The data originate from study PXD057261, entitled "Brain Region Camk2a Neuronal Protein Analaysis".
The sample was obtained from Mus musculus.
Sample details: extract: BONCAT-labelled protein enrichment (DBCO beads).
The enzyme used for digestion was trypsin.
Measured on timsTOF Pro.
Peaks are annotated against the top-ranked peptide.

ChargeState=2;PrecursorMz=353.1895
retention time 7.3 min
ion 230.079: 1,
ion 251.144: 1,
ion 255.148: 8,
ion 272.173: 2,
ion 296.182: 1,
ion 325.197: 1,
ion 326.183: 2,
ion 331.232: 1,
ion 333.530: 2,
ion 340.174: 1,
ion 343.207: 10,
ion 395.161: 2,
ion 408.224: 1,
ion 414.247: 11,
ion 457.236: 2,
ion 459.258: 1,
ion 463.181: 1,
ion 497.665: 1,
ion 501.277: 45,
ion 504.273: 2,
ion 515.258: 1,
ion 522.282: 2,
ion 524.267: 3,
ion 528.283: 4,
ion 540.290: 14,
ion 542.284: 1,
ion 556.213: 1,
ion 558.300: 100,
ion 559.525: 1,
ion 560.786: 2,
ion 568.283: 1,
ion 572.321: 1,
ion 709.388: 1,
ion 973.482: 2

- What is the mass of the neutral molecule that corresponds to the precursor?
  Taking the proton mass 1.00728 off the m/z and then multiplying by 2 gives 704.364 Da.

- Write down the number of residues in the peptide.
  7 residues in total.

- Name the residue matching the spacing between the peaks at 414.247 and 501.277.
  Gap of 87.030 observed, consistent with residue mass 87.032 for serine (S).

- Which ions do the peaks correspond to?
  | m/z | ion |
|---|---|
| 272.173 | y2+ |
| 343.207 | y3+ |
| 414.247 | y4+ |
| 501.277 | y5+ |
| 251.144 | y5++ |
| 558.300 | y6+ |
| 255.148 | y2-NH3+ |
| 325.197 | y3-H2O+ |
| 326.183 | y3-NH3+ |
| 540.290 | y6-H2O+ |

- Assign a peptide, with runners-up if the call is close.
  FGSAAPR, 0.99

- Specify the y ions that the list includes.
  y2, y3, y4, y5 and y6.

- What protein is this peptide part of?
  Metabotropic glutamate receptor 2 (Grm2, Q14BI2), residues 835 to 841.

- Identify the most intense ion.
  The signal at m/z 558.300 is annotated y6+: the last 6 residues (GSAAPR), charge 1+.